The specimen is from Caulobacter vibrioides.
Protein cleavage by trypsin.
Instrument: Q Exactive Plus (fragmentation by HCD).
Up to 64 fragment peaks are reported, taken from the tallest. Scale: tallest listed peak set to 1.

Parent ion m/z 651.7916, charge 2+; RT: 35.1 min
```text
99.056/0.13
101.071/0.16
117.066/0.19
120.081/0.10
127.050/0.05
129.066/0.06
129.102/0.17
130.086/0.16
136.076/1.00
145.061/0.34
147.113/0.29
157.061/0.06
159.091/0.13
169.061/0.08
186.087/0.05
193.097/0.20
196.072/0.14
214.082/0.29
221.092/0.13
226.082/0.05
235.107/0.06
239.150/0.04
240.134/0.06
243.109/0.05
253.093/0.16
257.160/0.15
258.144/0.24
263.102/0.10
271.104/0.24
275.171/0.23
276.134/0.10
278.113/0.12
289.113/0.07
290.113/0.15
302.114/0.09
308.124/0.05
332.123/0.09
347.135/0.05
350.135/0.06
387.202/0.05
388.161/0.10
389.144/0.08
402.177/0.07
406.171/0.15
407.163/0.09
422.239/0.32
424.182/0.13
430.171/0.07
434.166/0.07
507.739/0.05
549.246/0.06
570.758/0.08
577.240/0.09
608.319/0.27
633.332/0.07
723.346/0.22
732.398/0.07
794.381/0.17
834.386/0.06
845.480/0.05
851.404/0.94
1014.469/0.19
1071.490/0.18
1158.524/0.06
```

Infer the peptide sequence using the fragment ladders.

The precursor at m/z 651.7916 with charge 2+ has a neutral mass of 1301.569 Da.

y series | from C-terminus | start H2O + H+ (19.018):
y1 147.113: +128.095 = K
y2 275.171: +128.058 = Q
y3 422.239: +147.068 = F
y4 608.319: +186.080 = W
y5 723.346: +115.027 = D
y6 794.381: +71.035 = A
y7 851.404: +57.023 = G
y8 1014.469: +163.065 = Y
y9 1071.490: +57.021 = G
y10 1158.524: +87.034 = S
Last y ion to whole peptide (MH+): 144.05 = a gap that fits G + S (order open)

In the b series, reading runs from the N-terminus and begins at a proton (1.007):
b2 145.061: +144.054 = a gap that fits G + S (order open)
b4 289.113: +144.052 = a gap that fits G + S (order open)

From these steps alone: {144.054}SGYGADWFQK.

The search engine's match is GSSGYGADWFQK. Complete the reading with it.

144.054 Da is GS, whose residues add up to 144.053.
Calculated mass 1301.568 Da; observed 1301.569 Da.

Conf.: 99%
Labelled peaks: {"101.071": "imm Q", "117.066": "a2+", "120.081": "imm F", "127.050": "b2-H2O+", "129.066": "GA internal", "129.102": "y1-H2O+", "130.086": "y1-NH3+", "136.076": "imm Y", "145.061": "b2+", "147.113": "y1+", "159.091": "imm W", "193.097": "GY-CO internal", "214.082": "b3-H2O+", "221.092": "GY internal", "257.160": "y2-H2O+", "258.144": "y2-NH3+", "271.104": "b4-H2O+", "275.171": "y2+", "276.134": "FQ internal", "278.113": "GYG internal", "289.113": "b4+", "290.113": "SGY-H2O internal", "302.114": "DW internal", "308.124": "SGY internal", "422.239": "y3+", "430.171": "GADW internal", "434.166": "b5-H2O+", "507.739": "y8++", "570.758": "y10-H2O++", "577.240": "DWFQ internal", "608.319": "y4+", "723.346": "y5+", "794.381": "y6+", "834.386": "y7-NH3+", "851.404": "y7+", "1014.469": "y8+", "1071.490": "y9+", "1158.524": "y10+"}